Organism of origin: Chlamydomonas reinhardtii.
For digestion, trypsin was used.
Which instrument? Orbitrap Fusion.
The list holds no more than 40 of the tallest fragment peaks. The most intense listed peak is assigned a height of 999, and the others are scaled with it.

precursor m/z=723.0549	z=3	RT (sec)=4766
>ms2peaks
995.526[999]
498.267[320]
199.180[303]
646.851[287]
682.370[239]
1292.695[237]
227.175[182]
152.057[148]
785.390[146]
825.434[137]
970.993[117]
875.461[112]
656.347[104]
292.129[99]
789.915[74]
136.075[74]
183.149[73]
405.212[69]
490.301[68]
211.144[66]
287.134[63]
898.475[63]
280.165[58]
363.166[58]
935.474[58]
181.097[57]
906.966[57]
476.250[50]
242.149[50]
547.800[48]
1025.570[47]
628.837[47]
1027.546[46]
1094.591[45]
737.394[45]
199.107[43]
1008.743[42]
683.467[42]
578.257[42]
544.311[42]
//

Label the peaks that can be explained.
* 656.35 = y6
* 785.39 = y7
* 898.48 = y8
* 995.53 = y9
* 498.27 = y9 2+
* 1094.59 = y10
* 547.80 = y10 2+
* 1292.70 = y12
* 646.85 = y12 2+
* 682.37 = y13 2+
* 789.92 = y15 2+
* 825.43 = y16 2+
* 906.97 = y17 2+
* 935.47 = y18 2+
* 970.99 = y19 2+
* 227.18 = b2
* 875.46 = b9
* 737.39 = y14-H2O 2+
* 199.18 = a2
* 181.10 = int. PT-H2O
* 183.15 = int. PL-CO
* 199.11 = int. PT
* 211.14 = int. PL
* 242.15 = int. LAG
* 287.13 = int. ASQ
* 292.13 = int. AGY
* 363.17 = int. AGYA
* 405.21 = int. LAGY
* 136.08 = imm(Y)

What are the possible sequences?
1. LLAGYASQAPTVPLESGHVTR (very strong)

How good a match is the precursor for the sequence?
A theoretical m/z of 723.0550 puts the error at -0.2 ppm.